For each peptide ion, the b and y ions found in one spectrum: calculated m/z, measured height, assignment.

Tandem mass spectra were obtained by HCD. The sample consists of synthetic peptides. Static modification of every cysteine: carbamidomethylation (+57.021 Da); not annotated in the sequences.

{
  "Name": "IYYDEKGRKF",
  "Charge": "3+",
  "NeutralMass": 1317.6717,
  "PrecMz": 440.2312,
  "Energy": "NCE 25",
  "mass_to_charge": [166.086, 277.155, 318.203, 382.724, 440.238, 507.304, 513.256, 521.769, 603.301, 635.399, 764.441, 879.468],
  "height": [6, 7, 1, 12, 43, 5, 2, 73, 100, 3, 3, 3],
  "label": ["y1", "b2", "y5++", "y6++", "y7++", "y4", "b8++", "y8++", "y9++", "y5", "y6", "y7"]
}

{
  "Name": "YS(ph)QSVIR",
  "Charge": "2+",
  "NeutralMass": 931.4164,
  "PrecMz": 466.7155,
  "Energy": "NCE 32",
  "mass_to_charge": [175.119, 288.203, 331.069, 387.271, 474.303, 602.362, 769.360],
  "height": [45, 31, 5, 30, 100, 37, 10],
  "label": ["y1", "y2", "b2", "y3", "y4", "y5", "y6"]
}

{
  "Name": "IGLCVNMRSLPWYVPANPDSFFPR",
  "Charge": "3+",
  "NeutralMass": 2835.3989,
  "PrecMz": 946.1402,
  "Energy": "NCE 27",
  "mass_to_charge": [171.113, 272.172, 284.197, 419.240, 433.214, 444.228, 490.235, 516.260, 543.296, 572.802, 574.280, 621.328, 623.814, 653.341, 714.368, 768.367, 788.379, 795.900, 845.434, 846.912, 865.420, 944.480, 979.463, 1031.512, 1050.500, 1144.597, 1147.553, 1246.621, 1277.112, 1409.685, 1427.729, 1590.792, 1689.860],
  "height": [1, 3, 2, 2, 2, 2, 2, 3, 1, 3, 31, 6, 7, 11, 12, 2, 2, 14, 4, 3, 23, 1, 9, 6, 6, 26, 100, 11, 1, 4, 4, 3, 10],
  "label": ["b2", "y2", "b3", "y3", "y7++", "b4", "y8++", "b9++", "b5", "b10++", "y10++", "b11++", "y11++", "y5", "b12++", "y6", "b7", "b13++", "b14++", "y14++", "y7", "b8", "y8", "b9", "y9", "b10", "y10", "y11", "y21++", "y12", "b12", "b13", "b14"]
}

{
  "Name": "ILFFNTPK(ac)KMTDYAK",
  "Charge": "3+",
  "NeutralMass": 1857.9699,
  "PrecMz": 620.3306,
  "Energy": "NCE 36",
  "mass_to_charge": [147.113, 218.150, 227.175, 381.213, 562.294, 597.288, 612.818, 669.840, 728.328, 743.374, 816.908, 856.423, 873.450, 1123.582, 1224.629, 1338.672],
  "height": [48, 29, 54, 36, 57, 10, 13, 10, 28, 45, 37, 27, 11, 100, 10, 8],
  "label": ["y1", "y2", "b2", "y3", "y9++", "y5", "y10++", "y11++", "y6", "y12++", "y13++", "y7", "y14++", "y9", "y10", "y11"]
}

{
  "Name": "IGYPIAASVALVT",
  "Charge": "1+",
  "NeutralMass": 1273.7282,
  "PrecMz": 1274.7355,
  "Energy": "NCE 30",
  "mass_to_charge": [334.176, 431.229, 544.313, 615.350, 686.387, 773.419, 872.488, 943.525, 1056.609],
  "height": [17, 57, 41, 61, 68, 38, 36, 100, 22],
  "label": ["b3", "b4", "b5", "b6", "b7", "b8", "b9", "b10", "b11"]
}

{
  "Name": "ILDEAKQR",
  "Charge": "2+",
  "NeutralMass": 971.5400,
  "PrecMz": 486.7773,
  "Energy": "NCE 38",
  "mass_to_charge": [175.119, 227.175, 251.658, 303.178, 316.180, 342.202, 373.693, 430.235, 431.272, 502.310, 631.352, 746.379, 859.463],
  "height": [18, 9, 5, 9, 4, 4, 17, 20, 13, 36, 39, 100, 32],
  "label": ["y1", "b2", "y4++", "y2", "y5++", "b3", "y6++", "y7++", "y3", "y4", "y5", "y6", "y7"]
}

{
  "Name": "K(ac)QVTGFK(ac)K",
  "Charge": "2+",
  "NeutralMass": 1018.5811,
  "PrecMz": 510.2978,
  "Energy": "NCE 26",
  "mass_to_charge": [147.113, 299.171, 317.218, 398.240, 464.287, 499.287, 521.308, 556.309, 622.356, 703.377, 721.424, 849.483, 873.483],
  "height": [12, 65, 11, 24, 4, 5, 22, 1, 58, 6, 100, 15, 5],
  "label": ["y1", "b2", "y2", "b3", "y3", "b4", "y4", "b5", "y5", "b6", "y6", "y7", "b7"]
}

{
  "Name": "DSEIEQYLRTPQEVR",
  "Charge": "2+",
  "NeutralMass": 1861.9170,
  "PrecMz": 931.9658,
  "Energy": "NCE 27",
  "mass_to_charge": [175.119, 274.187, 332.109, 445.193, 574.235, 628.341, 645.352, 729.389, 766.415, 865.357, 874.452, 1134.543, 1235.590, 1589.744],
  "height": [34, 63, 11, 6, 4, 12, 27, 10, 19, 2, 100, 3, 3, 3],
  "label": ["y1", "y2", "b3", "b4", "b5", "y5", "y10++", "y6", "y12++", "b7", "y14++", "b9", "b10", "b13"]
}

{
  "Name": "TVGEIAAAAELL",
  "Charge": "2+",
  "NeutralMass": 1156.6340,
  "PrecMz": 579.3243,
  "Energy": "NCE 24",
  "mass_to_charge": [132.102, 201.123, 245.186, 374.229, 387.187, 445.266, 500.271, 516.303, 571.309, 642.346, 658.377, 713.383, 784.420, 913.463, 1026.547],
  "height": [44, 21, 57, 6, 8, 6, 8, 6, 6, 12, 5, 23, 25, 100, 16],
  "label": ["y1", "b2", "y2", "y3", "b4", "y4", "b5", "y5", "b6", "b7", "y7", "b8", "b9", "b10", "b11"]
}

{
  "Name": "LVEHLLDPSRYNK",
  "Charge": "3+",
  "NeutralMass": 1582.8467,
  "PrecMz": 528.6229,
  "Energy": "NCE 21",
  "mass_to_charge": [147.113, 213.160, 261.156, 382.706, 410.732, 479.261, 496.762, 553.304, 592.345, 621.833, 686.354, 705.429, 719.378, 735.889, 820.456],
  "height": [2, 7, 2, 100, 2, 2, 5, 4, 5, 11, 35, 2, 4, 5, 40],
  "label": ["y1", "b2", "y2", "y6++", "b7++", "b4", "y8++", "y9++", "b5", "y10++", "y11++", "b6", "b12++", "y12++", "b7"]
}

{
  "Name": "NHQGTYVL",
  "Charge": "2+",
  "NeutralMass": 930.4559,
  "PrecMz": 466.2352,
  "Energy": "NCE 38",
  "mass_to_charge": [132.102, 231.170, 252.109, 380.168, 437.189, 538.237, 701.300, 800.369],
  "height": [91, 17, 100, 42, 14, 39, 28, 4],
  "label": ["y1", "y2", "b2", "b3", "b4", "b5", "b6", "b7"]
}